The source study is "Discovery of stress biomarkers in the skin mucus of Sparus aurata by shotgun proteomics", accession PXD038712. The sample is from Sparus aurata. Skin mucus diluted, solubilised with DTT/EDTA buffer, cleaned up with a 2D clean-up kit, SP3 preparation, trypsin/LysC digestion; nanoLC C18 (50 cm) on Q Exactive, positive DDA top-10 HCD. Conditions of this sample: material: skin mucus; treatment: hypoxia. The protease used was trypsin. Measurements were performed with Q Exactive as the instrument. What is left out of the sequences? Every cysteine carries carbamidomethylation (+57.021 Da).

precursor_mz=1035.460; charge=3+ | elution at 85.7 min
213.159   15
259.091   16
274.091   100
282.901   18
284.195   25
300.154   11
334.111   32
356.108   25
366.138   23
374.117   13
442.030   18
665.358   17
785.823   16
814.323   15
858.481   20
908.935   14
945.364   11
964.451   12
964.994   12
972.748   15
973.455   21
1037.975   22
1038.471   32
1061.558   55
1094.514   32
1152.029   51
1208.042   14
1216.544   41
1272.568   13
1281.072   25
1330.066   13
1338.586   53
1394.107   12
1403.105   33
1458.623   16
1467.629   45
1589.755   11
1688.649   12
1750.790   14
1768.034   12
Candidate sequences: {"AVEEDEEDLEENEEDEQIRRELEEK": "90%"}
Share of listed intensity explained: 56%
Cleavages seen: 11 of 24
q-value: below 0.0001
Protein: Proteasome assembly chaperone 1 (psmg1, A0A671TTW9)
Protein's organism: Sparus aurata
What each peak is:
- 259.091: int EE
- 300.154: b3+
- 356.108: int EED-H2O
- 374.117: int EED
- 665.358: y10++
- 908.935: y14++
- 964.451: y15-H2O++
- 973.455: y15++
- 1037.975: y16++
- 1038.471: y16++ isotope
- 1094.514: y17++
- 1152.029: y18++
- 1208.042: y19-NH3++
- 1216.544: y19++
- 1272.568: y20-NH3++
- 1281.072: y20++
- 1330.066: y21-NH3++
- 1338.586: y21++
- 1394.107: y22-H2O++
- 1403.105: y22++
- 1458.623: y23-H2O++
- 1467.629: y23++